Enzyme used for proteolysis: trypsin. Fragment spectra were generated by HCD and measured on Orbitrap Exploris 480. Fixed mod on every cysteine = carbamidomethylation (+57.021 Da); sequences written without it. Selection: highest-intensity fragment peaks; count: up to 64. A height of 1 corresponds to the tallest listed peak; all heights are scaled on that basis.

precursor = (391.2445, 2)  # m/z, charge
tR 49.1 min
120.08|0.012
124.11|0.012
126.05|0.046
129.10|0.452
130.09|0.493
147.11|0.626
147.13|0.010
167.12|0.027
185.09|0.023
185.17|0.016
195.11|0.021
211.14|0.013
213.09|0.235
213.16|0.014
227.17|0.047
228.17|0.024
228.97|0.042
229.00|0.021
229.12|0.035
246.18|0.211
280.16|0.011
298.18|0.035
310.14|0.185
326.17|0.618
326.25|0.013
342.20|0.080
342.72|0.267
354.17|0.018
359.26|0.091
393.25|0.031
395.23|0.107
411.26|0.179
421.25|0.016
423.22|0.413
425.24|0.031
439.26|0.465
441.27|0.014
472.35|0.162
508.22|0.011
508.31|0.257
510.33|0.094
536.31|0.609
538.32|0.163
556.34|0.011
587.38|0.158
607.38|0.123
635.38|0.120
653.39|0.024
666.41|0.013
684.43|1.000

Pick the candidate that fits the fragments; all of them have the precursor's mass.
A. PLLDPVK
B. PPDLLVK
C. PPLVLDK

Chosen: B (PPDLLVK). Matched b and y ions: 8 for A, 12 for B and 6 for C.

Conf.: 0.99
Assignments:
  129.10 y1-H2O
  130.09 y1-NH3
  147.11 y1
  167.12 a2
  185.09 internal PD-CO
  185.17 internal LV-CO
  195.11 b2
  213.09 internal PD
  213.16 internal LV
  227.17 internal LL
  228.17 y2-H2O
  229.12 internal DL
  246.18 y2
  310.14 b3
  326.17 internal PDL
  326.25 internal LLV
  342.20 internal DLL
  342.72 y6 2+
  359.26 y3
  395.23 a4
  423.22 b4
  439.26 internal PDLL
  441.27 internal DLLV
  472.35 y4
  508.31 a5
  536.31 b5
  538.32 internal PDLLV
  587.38 y5
  607.38 a6
  635.38 b6
  666.41 y6-H2O
  684.43 y6